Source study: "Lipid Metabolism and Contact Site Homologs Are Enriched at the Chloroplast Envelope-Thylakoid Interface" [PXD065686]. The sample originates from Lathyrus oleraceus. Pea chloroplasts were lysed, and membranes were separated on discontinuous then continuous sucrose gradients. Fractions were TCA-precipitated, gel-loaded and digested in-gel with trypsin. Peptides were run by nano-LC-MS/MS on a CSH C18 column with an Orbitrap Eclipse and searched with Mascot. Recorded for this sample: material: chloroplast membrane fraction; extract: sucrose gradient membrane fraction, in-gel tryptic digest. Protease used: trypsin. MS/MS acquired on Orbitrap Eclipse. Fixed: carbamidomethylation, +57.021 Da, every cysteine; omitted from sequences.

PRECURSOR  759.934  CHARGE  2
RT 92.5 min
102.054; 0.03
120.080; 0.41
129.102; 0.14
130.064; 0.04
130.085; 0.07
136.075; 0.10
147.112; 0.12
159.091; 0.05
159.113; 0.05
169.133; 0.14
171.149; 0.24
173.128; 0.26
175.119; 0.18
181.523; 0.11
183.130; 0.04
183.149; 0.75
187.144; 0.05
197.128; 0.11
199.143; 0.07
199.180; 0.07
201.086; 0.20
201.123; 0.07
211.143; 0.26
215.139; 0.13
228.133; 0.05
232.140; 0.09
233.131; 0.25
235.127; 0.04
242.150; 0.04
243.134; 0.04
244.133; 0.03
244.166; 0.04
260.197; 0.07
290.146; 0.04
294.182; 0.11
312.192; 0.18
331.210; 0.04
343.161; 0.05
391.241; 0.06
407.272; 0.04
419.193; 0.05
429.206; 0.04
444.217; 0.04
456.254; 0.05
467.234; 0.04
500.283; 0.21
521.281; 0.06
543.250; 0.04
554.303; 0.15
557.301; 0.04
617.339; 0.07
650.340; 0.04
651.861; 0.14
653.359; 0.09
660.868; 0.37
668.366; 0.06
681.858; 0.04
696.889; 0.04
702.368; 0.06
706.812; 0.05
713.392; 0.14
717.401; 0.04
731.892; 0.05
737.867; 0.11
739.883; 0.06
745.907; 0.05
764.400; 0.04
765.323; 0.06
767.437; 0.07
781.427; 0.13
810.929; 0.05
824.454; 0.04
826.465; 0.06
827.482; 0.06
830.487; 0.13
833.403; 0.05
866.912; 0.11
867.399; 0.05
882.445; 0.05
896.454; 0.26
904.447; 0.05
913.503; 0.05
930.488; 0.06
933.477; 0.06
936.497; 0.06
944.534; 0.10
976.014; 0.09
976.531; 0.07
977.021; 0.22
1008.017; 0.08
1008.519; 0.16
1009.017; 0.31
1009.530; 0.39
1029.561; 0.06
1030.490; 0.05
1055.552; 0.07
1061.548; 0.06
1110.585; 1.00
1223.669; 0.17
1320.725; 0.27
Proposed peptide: VVPITLDQVYMLK
Match confidence: 0.99
Lower-ranked matches: none found
Theoretical neutral mass: 1517.8527 Da
Backbone bonds with an ion: 11 of 12
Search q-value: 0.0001
Species: Pisum sativum
What each peak is:
1110.59 → y9
1009.53 → y8
660.87 → y11 2+
1320.73 → y11
896.45 → y7
171.15 → a2
312.19 → PIT internal
1223.67 → y10
554.30 → y4
651.86 → y11-H2O 2+
129.10 → y1-H2O
781.43 → y6
147.11 → y1
294.18 → PIT-H2O internal
136.08 → immonium Y
653.36 → y5
260.20 → y2
130.09 → y1-NH3
199.14 → b2
668.37 → PITLDQ internal
391.24 → y3
343.16 → DQV internal
764.40 → y6-NH3